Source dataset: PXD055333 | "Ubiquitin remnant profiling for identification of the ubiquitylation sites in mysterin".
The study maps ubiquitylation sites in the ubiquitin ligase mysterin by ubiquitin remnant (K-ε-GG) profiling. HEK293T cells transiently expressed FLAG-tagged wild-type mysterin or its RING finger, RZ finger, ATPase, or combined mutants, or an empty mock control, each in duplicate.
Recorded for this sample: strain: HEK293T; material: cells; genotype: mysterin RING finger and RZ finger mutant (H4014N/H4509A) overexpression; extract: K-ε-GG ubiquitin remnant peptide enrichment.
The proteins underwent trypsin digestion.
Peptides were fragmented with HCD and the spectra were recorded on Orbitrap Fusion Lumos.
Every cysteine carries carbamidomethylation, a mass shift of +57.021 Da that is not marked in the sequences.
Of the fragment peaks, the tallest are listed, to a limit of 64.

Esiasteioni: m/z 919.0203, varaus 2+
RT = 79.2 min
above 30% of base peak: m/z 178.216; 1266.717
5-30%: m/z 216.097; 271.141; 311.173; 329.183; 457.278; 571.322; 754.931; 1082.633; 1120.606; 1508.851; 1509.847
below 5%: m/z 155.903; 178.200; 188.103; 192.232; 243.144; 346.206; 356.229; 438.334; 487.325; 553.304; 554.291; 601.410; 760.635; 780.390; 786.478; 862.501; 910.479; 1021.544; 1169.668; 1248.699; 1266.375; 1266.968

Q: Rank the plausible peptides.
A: NTLK(gg)PSPQAWLQLVK
Certainty: firm, 99%

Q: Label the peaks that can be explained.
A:
1266.717 y11
1082.633 y9
754.931 y12++
571.322 b4
216.097 b2
1509.847 y12 isotope
311.173 b3-H2O
1508.851 y12
457.278 internal TLK(gg)
329.183 b3
1169.668 y10
356.229 internal LK(gg)
554.291 b4-NH3
1248.699 y11-H2O
487.325 y4
553.304 b4-H2O
188.103 a2
786.478 y6

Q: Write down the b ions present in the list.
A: b2, b3 and b4.

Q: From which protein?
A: E3 ubiquitin-protein ligase RNF213 (RNF213, Q63HN8), residues 3873 to 3887.

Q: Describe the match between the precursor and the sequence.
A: The deviation from the calculated m/z of 919.0202 is +0.2 ppm.

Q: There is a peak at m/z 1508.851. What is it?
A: Peak m/z 1508.851 -> y12: the last 12 residues (KPSPQAWLQLVK), charge 1+.